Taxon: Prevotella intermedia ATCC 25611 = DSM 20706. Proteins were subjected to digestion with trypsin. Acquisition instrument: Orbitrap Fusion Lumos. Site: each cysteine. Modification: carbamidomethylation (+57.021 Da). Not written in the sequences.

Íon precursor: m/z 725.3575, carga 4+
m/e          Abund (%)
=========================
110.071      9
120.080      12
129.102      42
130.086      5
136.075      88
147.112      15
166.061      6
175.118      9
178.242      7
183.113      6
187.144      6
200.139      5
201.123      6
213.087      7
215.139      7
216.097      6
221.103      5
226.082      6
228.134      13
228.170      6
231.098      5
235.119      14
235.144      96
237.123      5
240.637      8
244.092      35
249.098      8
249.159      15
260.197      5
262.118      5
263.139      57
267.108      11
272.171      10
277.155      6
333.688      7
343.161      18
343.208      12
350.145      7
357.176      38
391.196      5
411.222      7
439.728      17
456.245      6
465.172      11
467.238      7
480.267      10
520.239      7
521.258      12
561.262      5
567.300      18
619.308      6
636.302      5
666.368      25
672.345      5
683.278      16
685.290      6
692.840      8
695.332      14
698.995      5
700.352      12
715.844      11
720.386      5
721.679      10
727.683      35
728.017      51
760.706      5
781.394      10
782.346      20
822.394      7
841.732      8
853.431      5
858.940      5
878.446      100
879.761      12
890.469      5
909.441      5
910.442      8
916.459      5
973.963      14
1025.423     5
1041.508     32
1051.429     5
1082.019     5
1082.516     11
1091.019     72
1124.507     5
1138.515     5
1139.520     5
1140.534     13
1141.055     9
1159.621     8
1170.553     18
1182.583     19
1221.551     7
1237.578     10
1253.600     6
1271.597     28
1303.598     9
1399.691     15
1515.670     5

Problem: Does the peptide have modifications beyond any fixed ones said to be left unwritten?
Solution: No modification to report.

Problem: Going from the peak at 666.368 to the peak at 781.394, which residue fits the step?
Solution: Between the peaks lies a gap of 115.026, matching aspartate (D), for which the residue mass is 115.027.

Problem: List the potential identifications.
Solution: VYINEVPHDDAFVKTEYPDVSHAPR
Assignment confidence: very high, 99%
Not ruled out: none

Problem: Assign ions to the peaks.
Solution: 110.071 imm H, 120.080 imm F, 136.075 imm Y, 175.118 y1, 200.139 int(IN-CO), 213.087 int(PD), 216.097 int(NE-CO), 226.082 int(NE-H2O), 228.134 int(IN), 228.170 int(VK), 231.098 int(TE), 235.119 int(PH), 235.144 a2, 240.637 y4++, 244.092 int(NE), 249.159 int(YI-CO), 263.139 b2, 272.171 y2, 277.155 int(YI), 333.688 y6++, 343.161 int(NEV), 343.208 y3, 350.145 int(PHD), 357.176 int(INE), 391.196 y7++, 439.728 y8++, 456.245 int(INEV), 465.172 int(PHDD), 467.238 y12+++, 480.267 y4, 520.239 int(YINE), 521.258 y9++, 567.300 y5, 619.308 b5, 636.302 y11++, 666.368 y6, 683.278 int(PHDDAF), 695.332 y18+++, 700.352 y12++, 727.683 y19+++, 728.017 y19+++ M+1, 760.706 y20+++, 781.394 y7, 841.732 y22+++, 858.940 y15++, 878.446 y8, 916.459 y16++, 973.963 y17++, 1041.508 y9, 1082.019 y19-H2O++, 1082.516 y19-NH3++, 1091.019 y19++, 1170.553 y10, 1271.597 y11, 1399.691 y12